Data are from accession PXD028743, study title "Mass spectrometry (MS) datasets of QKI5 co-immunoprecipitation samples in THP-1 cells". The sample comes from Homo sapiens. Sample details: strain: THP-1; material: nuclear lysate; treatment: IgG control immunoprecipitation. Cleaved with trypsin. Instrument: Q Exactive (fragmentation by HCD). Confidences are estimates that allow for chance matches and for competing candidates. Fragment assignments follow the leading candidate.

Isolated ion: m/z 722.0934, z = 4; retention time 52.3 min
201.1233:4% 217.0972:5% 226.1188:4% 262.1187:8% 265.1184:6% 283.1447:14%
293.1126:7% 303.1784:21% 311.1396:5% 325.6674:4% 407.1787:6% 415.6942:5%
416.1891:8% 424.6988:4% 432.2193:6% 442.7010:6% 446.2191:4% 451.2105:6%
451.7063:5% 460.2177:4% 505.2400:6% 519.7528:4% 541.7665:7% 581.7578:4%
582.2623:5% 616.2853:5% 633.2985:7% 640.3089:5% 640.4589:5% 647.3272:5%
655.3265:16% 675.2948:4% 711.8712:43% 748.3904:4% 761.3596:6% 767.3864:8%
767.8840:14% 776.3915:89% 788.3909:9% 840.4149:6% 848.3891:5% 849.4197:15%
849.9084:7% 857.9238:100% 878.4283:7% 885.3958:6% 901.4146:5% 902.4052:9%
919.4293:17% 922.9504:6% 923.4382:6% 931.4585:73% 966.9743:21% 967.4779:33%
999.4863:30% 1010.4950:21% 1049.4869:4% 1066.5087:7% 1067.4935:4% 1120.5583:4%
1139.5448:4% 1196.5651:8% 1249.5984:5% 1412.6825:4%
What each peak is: 262.1187 (b2); 303.1784 (y2); 415.6942 (b7-H2O++); 416.1891 (b7-NH3++); 424.6988 (b7++); 432.2193 (y3); 451.2105 (b8-H2O++); 451.7063 (b8-NH3++); 460.2177 (b8++); 505.2400 (b4); 633.2985 (b5); 761.3596 (b6); 788.3909 (y6); 848.3891 (b7); 849.9084 (b14++); 885.3958 (y7-NH3); 901.4146 (b8-H2O); 902.4052 (b8-NH3); 919.4293 (b8); 999.4863 (y8); 1010.4950 (y16-H2O++); 1049.4869 (b17++); 1066.5087 (b9)
Assignment: FNKDQQSAFYEILNM[Carbamidomethyl]PNLNEEQR, weak, 50%; or FNKDQQSAFYE[Carbamidomethyl]ILNMPNLNEEQR, very weak, 20%; or other, very weak, 30%
Same sequence; the site is what is uncertain.